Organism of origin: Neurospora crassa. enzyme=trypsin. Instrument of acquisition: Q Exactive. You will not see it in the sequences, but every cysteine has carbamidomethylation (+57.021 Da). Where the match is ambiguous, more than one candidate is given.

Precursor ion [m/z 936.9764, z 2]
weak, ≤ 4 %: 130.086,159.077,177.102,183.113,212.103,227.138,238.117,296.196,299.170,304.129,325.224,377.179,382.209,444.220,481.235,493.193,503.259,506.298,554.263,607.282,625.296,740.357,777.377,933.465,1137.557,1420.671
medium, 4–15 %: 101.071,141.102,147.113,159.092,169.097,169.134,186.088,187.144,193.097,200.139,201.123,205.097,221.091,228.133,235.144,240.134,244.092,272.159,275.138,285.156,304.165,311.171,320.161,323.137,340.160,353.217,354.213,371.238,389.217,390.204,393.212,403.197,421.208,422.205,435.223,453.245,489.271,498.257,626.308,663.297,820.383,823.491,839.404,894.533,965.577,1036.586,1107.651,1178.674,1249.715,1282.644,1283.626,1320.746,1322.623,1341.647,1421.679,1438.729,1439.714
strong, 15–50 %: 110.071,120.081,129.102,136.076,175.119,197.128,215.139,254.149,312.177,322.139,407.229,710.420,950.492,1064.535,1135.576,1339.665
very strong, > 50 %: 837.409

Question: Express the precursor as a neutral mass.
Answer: A neutral mass of 1871.938 Da follows from (m/z − 1.00728) × 2.

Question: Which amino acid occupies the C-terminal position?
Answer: It is arginine (R).

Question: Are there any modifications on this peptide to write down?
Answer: No reportable modification.

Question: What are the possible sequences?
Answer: LTGYVGFANLPNQWHR
How sure: 99%

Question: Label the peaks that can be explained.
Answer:
y1	175.119
y2	312.177
y3	498.257
y4	626.308
y5	740.357
y6	837.409
y7	950.492
y8	1064.535
y9	1135.576
y10	1282.644
y11	1339.665
y12	1438.729
b2	215.139
b3	272.159
b4	435.223
y3-NH3	481.235
y6-NH3	820.383
y7-NH3	933.465
y11-NH3	1322.623
b2-H2O	197.128
b3-H2O	254.149
a2	187.144
a4	407.229
int TG	159.077
int GF-CO	177.102
int AN	186.088
int GY-CO	193.097
int NL-CO	200.139
int GF	205.097
int PN	212.103
int GY	221.091
int NL	228.133
int ANL	299.170
int TGY-H2O	304.129
int VGF	304.165
int GYV	320.161
int TGY	322.139
int PNQ	340.160
int GYVG	377.179
int TGYV	421.208
int LPNQ	453.245
int PNQWH	663.297
imm(Q)	101.071
imm(H)	110.071
imm(F)	120.081
imm(Y)	136.076
imm(W)	159.092